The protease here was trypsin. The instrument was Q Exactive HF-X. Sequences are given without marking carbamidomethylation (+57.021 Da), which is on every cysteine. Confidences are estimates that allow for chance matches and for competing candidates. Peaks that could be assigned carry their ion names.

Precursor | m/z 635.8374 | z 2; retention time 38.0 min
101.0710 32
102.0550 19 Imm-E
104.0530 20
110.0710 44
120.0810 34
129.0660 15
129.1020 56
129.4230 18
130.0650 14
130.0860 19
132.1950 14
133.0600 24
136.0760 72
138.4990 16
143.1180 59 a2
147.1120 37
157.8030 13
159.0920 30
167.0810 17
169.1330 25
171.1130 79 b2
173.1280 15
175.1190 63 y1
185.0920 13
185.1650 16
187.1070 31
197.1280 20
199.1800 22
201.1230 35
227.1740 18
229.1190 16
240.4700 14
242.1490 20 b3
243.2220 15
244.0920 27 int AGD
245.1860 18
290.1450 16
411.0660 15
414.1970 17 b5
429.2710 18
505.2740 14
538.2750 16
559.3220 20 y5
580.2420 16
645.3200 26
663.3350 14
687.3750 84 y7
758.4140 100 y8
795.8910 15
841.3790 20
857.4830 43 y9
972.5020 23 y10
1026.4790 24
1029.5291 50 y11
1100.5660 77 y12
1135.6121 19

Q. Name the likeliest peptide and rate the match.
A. AVAGDVAGAAEALR
Probability correct: 90%
Competing matches: none found

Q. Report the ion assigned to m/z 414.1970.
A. The annotation at m/z 414.1970 is b5, which stands for the first 5 residues (AVAGD), charge 1+.